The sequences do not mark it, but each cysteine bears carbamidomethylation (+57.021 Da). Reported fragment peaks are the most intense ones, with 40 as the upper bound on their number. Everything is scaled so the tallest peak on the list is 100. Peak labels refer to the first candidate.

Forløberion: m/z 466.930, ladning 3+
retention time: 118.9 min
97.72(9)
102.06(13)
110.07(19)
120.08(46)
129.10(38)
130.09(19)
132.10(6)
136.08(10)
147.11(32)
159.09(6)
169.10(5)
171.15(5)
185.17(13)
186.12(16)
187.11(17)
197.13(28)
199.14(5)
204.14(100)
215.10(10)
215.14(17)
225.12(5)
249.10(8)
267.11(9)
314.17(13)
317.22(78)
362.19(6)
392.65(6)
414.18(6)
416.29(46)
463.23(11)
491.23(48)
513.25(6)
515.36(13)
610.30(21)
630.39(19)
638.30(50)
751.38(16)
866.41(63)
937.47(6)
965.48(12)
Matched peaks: 147.11 (y1 +K) | 204.14 (y2 +G) | 317.22 (y3 +L) | 416.29 (y4 +V) | 515.36 (y5 +V) | 630.39 (y6 +D) | 129.10 (y1-18) | 130.09 (y1-17) | 186.12 (y2-18) | 187.11 (y2-17) | 225.12 (b2-18) | 491.23 (b4-18) | 638.30 (b5-18) | 751.38 (b6-18) | 866.41 (b7-18) | 965.48 (b8-18) | 102.06 (a1) | 215.14 (a2) | 171.15 (internal VV-28) | 199.14 (internal VV) | 215.10 (internal DV) | 249.10 (internal EH-18) | 267.11 (internal EH) | 314.17 (internal DVV) | 414.18 (internal EHF) | 513.25 (internal HFLD) | 110.07 (Imm-H) | 120.08 (Imm-F)
Suggested sequence: ELEHFLDVVLGK
Est. probability: 0.99
Modifications: none; Chemical formula: C65H103N15O19; Share of listed intensity explained: 85%; Bonds covered: 6 of 11; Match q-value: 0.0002; From protein: Inositol 2-dehydrogenase (NEMVEDRAFT_v1g188927, A7SEM3); Taxon: Nematostella vectensis

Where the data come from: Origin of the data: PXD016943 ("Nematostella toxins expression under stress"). The origin of the sample is Nematostella vectensis. The sample: material: whole polyps (3 females pooled); strain: North Carolina population; treatment: control (20 °C, normal conditions). Proteins were digested with trypsin. Instrument and fragmentation method: Q Exactive, HCD.